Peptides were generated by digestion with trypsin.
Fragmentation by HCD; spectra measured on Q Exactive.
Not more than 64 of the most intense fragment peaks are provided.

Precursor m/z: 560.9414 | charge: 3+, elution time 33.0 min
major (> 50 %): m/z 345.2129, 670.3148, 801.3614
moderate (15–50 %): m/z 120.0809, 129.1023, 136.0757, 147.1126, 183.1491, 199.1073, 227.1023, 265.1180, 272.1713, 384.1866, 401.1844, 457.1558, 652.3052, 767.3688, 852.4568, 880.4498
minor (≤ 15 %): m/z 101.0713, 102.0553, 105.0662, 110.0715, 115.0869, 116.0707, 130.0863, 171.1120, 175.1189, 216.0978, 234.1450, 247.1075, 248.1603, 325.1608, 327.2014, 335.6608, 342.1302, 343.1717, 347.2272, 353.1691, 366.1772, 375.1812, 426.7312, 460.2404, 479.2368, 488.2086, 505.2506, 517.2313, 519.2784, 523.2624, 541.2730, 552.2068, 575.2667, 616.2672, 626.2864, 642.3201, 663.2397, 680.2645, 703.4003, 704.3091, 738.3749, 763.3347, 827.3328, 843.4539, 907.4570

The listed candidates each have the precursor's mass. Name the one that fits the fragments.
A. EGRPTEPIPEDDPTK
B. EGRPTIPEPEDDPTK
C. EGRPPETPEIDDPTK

A.

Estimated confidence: 0.99
Explained peaks: 801.36 y7, 670.31 b6, 345.21 y3, 457.16 internal-PEDD, 227.10 internal-EP, 401.18 y7 2+, 852.46 a8, 147.11 y1, 880.45 b8, 129.10 y1-H2O, 199.11 internal-PT, 384.19 b7 2+, 767.37 b7, 652.31 b6-H2O, 575.27 y5, 642.32 a6, 704.31 y6, 523.26 b5-H2O, 460.24 y4, 102.06 a1, 325.16 b3-H2O, 248.16 y2, 130.09 y1-NH3, 116.07 y2-NH3 2+, 342.13 internal-PED, 343.17 b3, 327.20 y3-H2O, 375.18 b7-H2O 2+, 541.27 b5, 335.66 b6 2+, 171.11 internal-PT-CO